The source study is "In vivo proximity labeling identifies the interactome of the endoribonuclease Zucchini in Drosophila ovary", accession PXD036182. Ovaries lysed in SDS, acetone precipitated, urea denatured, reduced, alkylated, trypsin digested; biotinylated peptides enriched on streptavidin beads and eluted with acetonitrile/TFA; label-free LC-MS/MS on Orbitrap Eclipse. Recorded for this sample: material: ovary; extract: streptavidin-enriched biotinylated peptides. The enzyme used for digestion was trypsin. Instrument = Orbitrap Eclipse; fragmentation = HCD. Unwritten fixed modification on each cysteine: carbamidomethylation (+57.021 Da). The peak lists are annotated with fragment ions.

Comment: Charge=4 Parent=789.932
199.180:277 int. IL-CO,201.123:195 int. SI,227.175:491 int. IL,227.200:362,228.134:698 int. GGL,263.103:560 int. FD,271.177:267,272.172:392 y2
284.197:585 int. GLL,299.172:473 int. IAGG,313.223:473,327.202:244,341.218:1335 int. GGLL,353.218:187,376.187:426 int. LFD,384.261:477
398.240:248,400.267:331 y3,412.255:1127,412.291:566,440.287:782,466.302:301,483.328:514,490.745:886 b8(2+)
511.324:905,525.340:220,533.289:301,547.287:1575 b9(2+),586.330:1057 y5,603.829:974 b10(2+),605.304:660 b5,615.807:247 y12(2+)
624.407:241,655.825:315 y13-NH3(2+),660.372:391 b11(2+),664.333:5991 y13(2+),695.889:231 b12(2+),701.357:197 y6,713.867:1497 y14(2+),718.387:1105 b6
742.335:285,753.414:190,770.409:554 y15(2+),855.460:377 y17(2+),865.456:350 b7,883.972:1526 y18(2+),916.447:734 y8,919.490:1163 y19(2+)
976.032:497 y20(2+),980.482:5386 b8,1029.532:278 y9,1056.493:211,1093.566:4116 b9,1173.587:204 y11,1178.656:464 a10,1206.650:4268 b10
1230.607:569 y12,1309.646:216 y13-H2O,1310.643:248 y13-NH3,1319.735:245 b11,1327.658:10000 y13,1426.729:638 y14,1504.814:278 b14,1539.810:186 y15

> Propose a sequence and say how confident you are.
1) RYGEVLFDILIAGGLLVPGGSISQDGEKPR (almost certain, 99%)